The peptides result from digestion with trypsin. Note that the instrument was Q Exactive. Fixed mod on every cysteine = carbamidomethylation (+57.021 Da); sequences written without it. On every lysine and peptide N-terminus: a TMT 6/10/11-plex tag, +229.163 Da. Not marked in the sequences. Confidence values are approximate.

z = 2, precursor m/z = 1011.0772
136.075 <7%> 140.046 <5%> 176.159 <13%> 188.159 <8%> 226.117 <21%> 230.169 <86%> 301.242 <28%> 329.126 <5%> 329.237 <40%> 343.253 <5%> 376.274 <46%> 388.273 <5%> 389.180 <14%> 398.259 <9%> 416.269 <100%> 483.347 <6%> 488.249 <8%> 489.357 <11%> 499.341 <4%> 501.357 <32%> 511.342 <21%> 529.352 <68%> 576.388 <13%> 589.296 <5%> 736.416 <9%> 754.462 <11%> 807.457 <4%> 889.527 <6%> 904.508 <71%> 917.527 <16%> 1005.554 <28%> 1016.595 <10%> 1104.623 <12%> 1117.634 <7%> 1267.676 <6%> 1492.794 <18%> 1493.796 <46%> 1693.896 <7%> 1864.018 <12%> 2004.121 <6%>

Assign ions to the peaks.
y1 = 376.274 | y2 = 489.357 | y3 = 576.388 | y4 = 736.416 | y5 = 807.457 | y6 = 904.508 | y7 = 1005.554 | y8 = 1104.623 | y9 = 1267.676 | y11 = 1492.794 | b1 = 329.237 | b2 = 416.269 | b3 = 529.352 | b5 = 754.462 | b6 = 917.527 | b7 = 1016.595 | b8 = 1117.634 | b2-H2O = 398.259 | b3-H2O = 511.342 | a1 = 301.242 | a2 = 388.273 | a3 = 501.357 | a6 = 889.527 | internal PQ = 226.117 | internal PAC = 329.126 | internal PQY = 389.180 | internal PQYV = 488.249 | internal PQYVT = 589.296 | Y immonium = 136.075 | whole tag = 230.169

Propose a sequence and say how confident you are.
{"VSLPQYVTPACSIK": "very high"}

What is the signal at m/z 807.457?
m/z 807.457, ion y5, the last 5 residues (ACSIK), charge 1+.

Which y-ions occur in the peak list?
y1, y2, y3, y4, y5, y6, y7, y8, y9 and y11.

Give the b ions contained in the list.
b1, b2, b3, b5, b6, b7 and b8.